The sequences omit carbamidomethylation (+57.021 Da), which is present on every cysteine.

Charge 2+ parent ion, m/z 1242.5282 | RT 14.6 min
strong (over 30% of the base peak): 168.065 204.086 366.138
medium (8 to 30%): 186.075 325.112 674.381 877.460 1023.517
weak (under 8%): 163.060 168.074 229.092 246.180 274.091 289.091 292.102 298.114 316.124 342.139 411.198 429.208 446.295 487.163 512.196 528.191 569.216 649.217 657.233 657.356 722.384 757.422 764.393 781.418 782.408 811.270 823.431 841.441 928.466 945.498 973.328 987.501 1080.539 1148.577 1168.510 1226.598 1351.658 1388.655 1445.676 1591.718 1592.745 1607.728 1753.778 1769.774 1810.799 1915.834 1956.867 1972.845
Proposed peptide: GGNLSVK, glycosylated (about 1810 Da of glycan, composition uncertain), probability 90%
Observed mass: 2483.042 Da
Peak labels: HexNAc-2H2O oxonium = 168.07, HexNAc-H2O oxonium = 186.08, HexNAc oxonium = 204.09, b3 = 229.09, y2 = 246.18, HexHexNAc oxonium = 366.14, b5-18 = 411.20, b5 = 429.21, y4 = 446.30, HexHexNAcFuc oxonium = 512.20, Hex2HexNAc oxonium = 528.19, Y0 = 674.38, Y1 = 877.46, Y1+Fuc = 1023.52, Y2 = 1080.54, Y2+Fuc = 1226.60

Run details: Enzyme used for proteolysis: trypsin. Ions fragmented via HCD.